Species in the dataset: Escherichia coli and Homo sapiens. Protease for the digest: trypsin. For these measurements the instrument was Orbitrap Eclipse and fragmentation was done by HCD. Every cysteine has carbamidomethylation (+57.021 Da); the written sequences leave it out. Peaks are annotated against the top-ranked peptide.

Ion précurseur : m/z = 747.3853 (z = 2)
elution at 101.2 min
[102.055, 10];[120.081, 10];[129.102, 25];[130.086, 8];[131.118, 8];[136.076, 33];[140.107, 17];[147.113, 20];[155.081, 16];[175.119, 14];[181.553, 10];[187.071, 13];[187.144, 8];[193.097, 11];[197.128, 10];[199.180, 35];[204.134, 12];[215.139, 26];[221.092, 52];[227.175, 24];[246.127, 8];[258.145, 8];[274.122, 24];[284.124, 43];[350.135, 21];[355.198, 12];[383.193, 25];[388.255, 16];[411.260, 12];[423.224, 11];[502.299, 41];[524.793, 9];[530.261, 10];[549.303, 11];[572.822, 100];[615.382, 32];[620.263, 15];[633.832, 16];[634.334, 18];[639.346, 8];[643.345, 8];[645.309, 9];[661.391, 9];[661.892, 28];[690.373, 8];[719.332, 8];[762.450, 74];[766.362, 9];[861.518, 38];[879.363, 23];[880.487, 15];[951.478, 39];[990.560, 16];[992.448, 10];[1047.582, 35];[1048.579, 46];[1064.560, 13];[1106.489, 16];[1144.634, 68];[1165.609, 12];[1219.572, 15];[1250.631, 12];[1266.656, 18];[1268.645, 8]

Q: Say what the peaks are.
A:
147.113	y1
204.134	y2
388.255	y3
502.299	y4
615.382	y5
762.450	y6
861.518	y7
990.560	y8
1047.582	y9
1144.634	y10
572.822	y10^2
221.092	b2
350.135	b3
129.102	y1-18
130.086	y1-17
193.097	a2
155.081	int. PG
187.071	int. GE
284.124	int. GEP
383.193	int. PGEV
530.261	int. PGEVF
643.345	int. PGEVFI
102.055	Imm-E
120.081	Imm-F
136.076	Imm-Y

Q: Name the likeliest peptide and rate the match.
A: {"YGEPGEVFINK(+56.03)GK": "90%"}

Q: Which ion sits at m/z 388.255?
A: The annotation at m/z 388.255 is y3, which stands for the last 3 residues (KGK), charge 1+.

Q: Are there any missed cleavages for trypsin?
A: Zero missed sites.

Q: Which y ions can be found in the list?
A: y1, y2, y3, y4, y5, y6, y7, y8, y9 and y10.

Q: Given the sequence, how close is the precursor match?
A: The theoretical value, m/z 747.3854, yields a relative error of -0.1 ppm.